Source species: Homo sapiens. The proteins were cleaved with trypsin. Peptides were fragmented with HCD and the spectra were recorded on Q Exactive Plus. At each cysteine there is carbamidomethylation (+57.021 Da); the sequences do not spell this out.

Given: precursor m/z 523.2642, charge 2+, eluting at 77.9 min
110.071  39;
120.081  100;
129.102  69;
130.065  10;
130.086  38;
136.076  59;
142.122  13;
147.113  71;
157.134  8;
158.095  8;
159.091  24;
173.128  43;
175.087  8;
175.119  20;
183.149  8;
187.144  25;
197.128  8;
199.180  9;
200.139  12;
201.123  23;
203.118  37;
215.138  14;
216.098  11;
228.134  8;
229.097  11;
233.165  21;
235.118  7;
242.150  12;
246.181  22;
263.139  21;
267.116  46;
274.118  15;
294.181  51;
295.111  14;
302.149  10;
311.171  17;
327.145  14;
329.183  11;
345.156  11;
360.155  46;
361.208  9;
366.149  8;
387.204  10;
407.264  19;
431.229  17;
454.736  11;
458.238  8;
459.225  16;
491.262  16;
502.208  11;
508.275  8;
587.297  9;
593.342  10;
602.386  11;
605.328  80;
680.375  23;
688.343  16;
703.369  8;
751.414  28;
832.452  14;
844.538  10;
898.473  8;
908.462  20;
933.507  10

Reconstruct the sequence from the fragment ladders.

Precursor neutral mass is 1044.514 Da (m/z 523.2642, charge state 2+).

y fragments, read from the C-terminus, starting with one water and one proton (19.018):
y1 147.113: +128.095 = K
y2 294.181: +147.068 = F
y3 407.264: +113.083 = L/I
y4 593.342: +186.078 = W
y5 680.375: +87.033 = S
y6 751.414: +71.039 = A
y7 898.473: +147.059 = F
From the final y ion to the whole peptide (MH+): 147.05 = M(+15.99)

Take a proton (1.007) as the start and read the b series from the N-terminus:
b2 295.111: +294.104 = possibly F + M(+15.99), or M + Y
b3 366.149: +71.038 = A

So the match is M[Oxidation]FASWLFK, and its mass works out to 1044.510 Da. The ladders do not distinguish L from I.

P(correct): 99%
Peak labels:
120.081: imm. F
129.102: y1-H2O
130.086: y1-NH3
147.113: y1
159.091: imm. W
267.116: a2
294.181: y2
295.111: b2
302.149: b3-CH4SO
327.145: internal ASW-H2O
345.156: internal ASW
366.149: b3
387.204: internal SWL
407.264: y3
458.238: internal ASWL
491.262: precursor-CH4SO++
593.342: y4
680.375: y5
688.343: b6-CH4SO
751.414: y6
898.473: y7